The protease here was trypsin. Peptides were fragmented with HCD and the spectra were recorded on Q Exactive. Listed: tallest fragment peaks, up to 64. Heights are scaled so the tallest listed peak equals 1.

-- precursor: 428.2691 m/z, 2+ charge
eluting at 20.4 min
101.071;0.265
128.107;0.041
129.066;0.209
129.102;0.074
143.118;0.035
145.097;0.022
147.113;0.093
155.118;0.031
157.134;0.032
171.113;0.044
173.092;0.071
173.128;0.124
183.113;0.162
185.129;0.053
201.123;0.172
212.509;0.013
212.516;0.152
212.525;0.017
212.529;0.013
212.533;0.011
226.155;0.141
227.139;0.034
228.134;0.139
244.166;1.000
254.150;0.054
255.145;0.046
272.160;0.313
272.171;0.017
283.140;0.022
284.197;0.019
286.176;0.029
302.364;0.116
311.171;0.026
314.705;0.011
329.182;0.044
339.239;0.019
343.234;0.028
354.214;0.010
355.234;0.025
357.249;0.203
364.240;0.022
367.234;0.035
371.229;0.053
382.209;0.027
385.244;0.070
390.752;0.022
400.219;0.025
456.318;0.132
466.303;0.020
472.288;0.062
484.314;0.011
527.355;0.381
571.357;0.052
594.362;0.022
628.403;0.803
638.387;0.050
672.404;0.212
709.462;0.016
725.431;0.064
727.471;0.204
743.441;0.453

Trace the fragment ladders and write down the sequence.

The neutral mass calculated from the precursor m/z 428.2691 and charge 2+ is 854.524 Da.

y series read C-terminus first; origin at water plus a proton (19.018):
y1 147.113: +128.095 = K
y2 244.166: +97.053 = P
y3 357.249: +113.083 = L/I
y4 456.318: +99.069 = V
y5 527.355: +71.037 = A
y6 628.403: +101.048 = T
y7 727.471: +99.068 = V
Final y -> MH+: 128.06 = maybe Q, or A + G; order not shown

The b series is read from the N-terminus and starts from a proton (1.007):
b(n) 129.066: +128.059 = maybe Q, or A + G; order not shown
b(n) 228.134: +99.068 = V
b(n) 329.182: +101.048 = T
b(n) 400.219: +71.037 = A

Result: <128.059>VTAVLPK, incomplete where a mass is shown. Any L could be I.

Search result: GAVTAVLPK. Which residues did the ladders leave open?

128.059: GA, 128.059 by calculation
Calculated mass 854.523 Da; observed 854.524 Da.

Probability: 0.99
Identified fragments: 244.166 (y2), 628.403 (y6), 527.355 (y5), 272.160 (int(AVT)), 101.071 (a2), 129.066 (b2), 727.471 (y7), 357.249 (y3), 201.123 (int(VT)), 183.113 (int(VT-H2O)), 226.155 (y2-H2O), 228.134 (b3), 456.318 (y4), 173.128 (int(VT-CO)), 147.113 (y1), 129.102 (y1-H2O), 173.092 (int(TA)), 385.244 (int(TAVL)), 254.150 (int(AVT-H2O)), 371.229 (int(VTAV)), 171.113 (int(AV)), 329.182 (b4), 143.118 (int(AV-CO)), 227.139 (y2-NH3), 382.209 (b5-H2O), 311.171 (b4-H2O), 355.234 (y7-H2O++), 400.219 (b5), 145.097 (int(TA-CO)), 364.240 (y7++), 594.362 (b7-H2O), 390.752 (y8-H2O++), 339.239 (y3-H2O), 284.197 (int(AVL)), 709.462 (y7-H2O), 314.705 (y6++)